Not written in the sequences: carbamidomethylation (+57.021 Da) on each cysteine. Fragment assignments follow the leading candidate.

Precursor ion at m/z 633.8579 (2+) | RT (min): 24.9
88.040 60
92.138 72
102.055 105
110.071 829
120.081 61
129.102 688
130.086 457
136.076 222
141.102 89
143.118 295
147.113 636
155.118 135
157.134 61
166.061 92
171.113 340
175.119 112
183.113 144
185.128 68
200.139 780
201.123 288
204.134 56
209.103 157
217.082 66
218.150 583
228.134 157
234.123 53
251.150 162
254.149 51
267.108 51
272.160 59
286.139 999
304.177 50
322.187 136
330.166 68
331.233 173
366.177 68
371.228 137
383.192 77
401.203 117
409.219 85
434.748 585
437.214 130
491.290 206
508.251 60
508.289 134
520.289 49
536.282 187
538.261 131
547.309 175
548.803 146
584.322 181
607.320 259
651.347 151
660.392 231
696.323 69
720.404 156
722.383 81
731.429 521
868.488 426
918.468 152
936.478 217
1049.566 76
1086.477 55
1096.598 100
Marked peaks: y1 +K at 147.113 | y2 +A at 218.150 | y3 +I at 331.233 | y5 +SE at 547.309 | y6 +L at 660.392 | y7 +A at 731.429 | y8 +H at 868.488 | y8^2 at 434.748 | y9^2 +I at 491.290 | y10 +D at 1096.598 | y10^2 at 548.803 | y11^2 +A at 584.322 | b2 +VA at 171.113 | b3 +D at 286.139 | b5 +IH at 536.282 | b6 +A at 607.320 | b7 +L at 720.404 | b9 +SE at 936.478 | b10 +I at 1049.566 | y1-18 at 129.102 | y1-17 at 130.086 | y2-18 at 200.139 | y2-17 at 201.123 | y6-17^2 at 322.187 | b9-18 at 918.468 | a2 at 143.118 | a5 at 508.289 | internal-AL-28 at 157.134 | internal-AL at 185.128 | internal-HA at 209.103 | internal-SE at 217.082 | internal-IH at 251.150 | internal-ALS-18 at 254.149 | internal-ALS at 272.160 | internal-LSE at 330.166 | internal-DIH at 366.177 | internal-ALSE at 401.203 | internal-HALS at 409.219 | internal-ADIH at 437.214 | immonium D at 88.040 | immonium E at 102.055 | immonium H at 110.071
Likeliest peptide: VADIHALSEIAK
Probability correct: 0.99
Monoisotopic mass: 1265.6980 Da
Matched intensity: 84%
Source protein: Cys/Met metabolism PLP-dependent enzyme (mccB, C7GD73)
Organism: Roseburia intestinalis

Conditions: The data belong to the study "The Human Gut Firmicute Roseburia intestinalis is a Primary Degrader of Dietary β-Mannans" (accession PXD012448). This one is from Roseburia intestinalis L1-82. Cleavage enzyme: trypsin. Acquisition details: instrument Q Exactive, fragmentation HCD.